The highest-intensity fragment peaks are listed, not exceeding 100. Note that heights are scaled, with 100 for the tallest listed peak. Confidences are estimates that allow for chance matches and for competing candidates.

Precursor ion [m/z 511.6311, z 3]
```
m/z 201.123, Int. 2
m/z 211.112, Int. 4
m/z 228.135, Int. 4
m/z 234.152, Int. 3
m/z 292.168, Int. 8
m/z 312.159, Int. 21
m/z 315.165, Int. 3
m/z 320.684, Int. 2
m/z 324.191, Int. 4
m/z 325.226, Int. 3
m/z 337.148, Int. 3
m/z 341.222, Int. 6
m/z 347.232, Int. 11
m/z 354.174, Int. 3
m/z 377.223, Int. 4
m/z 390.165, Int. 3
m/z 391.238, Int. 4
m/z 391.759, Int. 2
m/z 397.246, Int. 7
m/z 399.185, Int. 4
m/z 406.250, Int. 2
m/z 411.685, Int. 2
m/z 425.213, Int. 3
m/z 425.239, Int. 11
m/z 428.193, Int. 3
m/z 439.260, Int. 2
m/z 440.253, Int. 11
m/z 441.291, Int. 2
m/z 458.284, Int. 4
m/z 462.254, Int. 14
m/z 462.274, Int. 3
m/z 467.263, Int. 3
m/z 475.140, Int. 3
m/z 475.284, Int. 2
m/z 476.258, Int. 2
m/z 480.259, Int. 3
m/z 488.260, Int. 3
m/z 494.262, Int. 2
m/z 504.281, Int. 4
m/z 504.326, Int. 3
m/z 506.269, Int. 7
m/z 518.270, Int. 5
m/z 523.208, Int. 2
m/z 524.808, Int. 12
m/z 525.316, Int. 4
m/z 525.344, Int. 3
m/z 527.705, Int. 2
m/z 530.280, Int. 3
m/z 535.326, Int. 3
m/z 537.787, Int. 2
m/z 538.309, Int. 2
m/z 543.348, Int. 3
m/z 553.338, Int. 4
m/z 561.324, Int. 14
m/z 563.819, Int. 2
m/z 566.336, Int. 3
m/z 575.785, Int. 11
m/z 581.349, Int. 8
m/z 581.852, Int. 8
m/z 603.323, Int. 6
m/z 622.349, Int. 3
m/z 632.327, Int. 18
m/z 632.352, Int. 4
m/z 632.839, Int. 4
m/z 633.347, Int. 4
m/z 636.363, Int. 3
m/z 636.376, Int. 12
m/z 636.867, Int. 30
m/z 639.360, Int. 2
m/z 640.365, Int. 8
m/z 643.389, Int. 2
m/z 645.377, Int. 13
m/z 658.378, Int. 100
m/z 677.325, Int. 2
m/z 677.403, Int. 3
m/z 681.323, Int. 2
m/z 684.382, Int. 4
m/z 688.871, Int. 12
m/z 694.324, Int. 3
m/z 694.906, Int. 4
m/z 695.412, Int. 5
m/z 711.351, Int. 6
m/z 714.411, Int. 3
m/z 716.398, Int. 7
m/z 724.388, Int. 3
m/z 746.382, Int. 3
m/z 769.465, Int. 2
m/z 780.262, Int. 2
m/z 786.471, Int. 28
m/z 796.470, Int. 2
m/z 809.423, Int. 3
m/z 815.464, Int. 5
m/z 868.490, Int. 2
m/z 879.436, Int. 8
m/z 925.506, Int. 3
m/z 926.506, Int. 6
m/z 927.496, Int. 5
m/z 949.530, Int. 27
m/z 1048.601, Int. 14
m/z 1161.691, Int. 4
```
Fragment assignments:
201.12 → int. LS
228.14 → int. VQ
292.17 → int. YK
315.17 → int. SVQ
320.68 → y6-H2O++
325.23 → int. KPV
347.23 → y3
354.17 → b4-H2O
425.24 → int. PVDL
440.25 → int. KPVD
462.25 → y4
467.26 → b5-H2O
504.28 → int. QIVY
524.81 → y9++
561.32 → y5
566.34 → b6-H2O
581.35 → y10++
581.85 → y10++ iso1
636.38 → y11-H2O++
636.87 → y11-NH3++
640.37 → y6-H2O
645.38 → y11++
658.38 → y6
694.91 → y12++
695.41 → y12++ iso1
786.47 → y7
949.53 → y8
1048.60 → y9
1161.69 → y10
Candidate: GSVQIVYKPVDLSK (99%)
Mods: none; Chemical formula: C70H117N17O21; Cleavages seen: 10 of 13; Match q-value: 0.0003; Protein: Microtubule-associated protein tau (MAPT, P10636); Taxon: Homo sapiens; Precursor neutral mass: 1531.871 Da; Peptide ends: one end was not made by the enzyme; Order not fixed by the main ion series: G1-S2, L12-K14

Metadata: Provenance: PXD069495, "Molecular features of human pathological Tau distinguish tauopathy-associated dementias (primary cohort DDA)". Sample species: Homo sapiens. Sample conditions: material: cerebral cortex; clinical group: Alzheimer disease; extract: sarkosyl-insoluble fraction. Digest: trypsin. Data acquired on timsTOF Pro.